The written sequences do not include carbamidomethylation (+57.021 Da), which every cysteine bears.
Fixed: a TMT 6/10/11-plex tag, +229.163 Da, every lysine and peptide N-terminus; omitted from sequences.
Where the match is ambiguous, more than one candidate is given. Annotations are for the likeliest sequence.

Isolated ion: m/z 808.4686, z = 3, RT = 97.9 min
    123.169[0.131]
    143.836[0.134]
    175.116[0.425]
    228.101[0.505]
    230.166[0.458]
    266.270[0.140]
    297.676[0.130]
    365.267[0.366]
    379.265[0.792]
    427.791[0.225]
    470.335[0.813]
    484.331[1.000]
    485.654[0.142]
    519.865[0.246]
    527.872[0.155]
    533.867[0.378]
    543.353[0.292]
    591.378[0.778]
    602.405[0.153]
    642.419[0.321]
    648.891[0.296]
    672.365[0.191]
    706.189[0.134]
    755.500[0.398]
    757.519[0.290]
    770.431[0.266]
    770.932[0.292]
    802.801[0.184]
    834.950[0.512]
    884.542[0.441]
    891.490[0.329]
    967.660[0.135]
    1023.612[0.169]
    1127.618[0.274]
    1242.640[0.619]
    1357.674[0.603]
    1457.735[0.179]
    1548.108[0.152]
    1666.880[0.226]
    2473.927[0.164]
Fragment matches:
* 175.116 = y1+
* 543.353 = y5+
* 642.419 = y6+
* 755.500 = y7+
* 884.542 = y8+
* 1127.618 = y10+
* 1242.640 = y11+
* 1357.674 = y12+
* 1666.880 = y15+
* 757.519 = b3+
* 379.265 = b3++
* 427.791 = b4++
* 967.660 = b5+
* 484.331 = b5++
* 533.867 = b6++
* 591.378 = b7++
* 648.891 = b8++
* 770.431 = b10++
* 834.950 = b11++
* 891.490 = b12++
* 230.166 = tag ion
* 770.932 = b10++ iso1
Peptide call: GKLPIVN[+0.9840]DQDELVAIIAR
Match confidence: firm, 99%
Formula: C103[13C]8H189N25[15N]2O32 | Calculated monoisotopic mass: 2422.4201 Da | Precursor error: -14.9 ppm | Share of listed intensity explained: 70% | Bonds covered: 11 of 17 | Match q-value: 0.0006 | Source protein: Inosine-5'-monophosphate dehydrogenase 1 (Impdh1, P50096)

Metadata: The sample was obtained from Mus musculus. The sample: run type: fraction series; material: striatum; mixed conditions: vehicle + L-dopa and sitagliptin + L-dopa; fraction: fraction 05. Cleaved with trypsin. Acquired on Orbitrap Exploris 240 with HCD.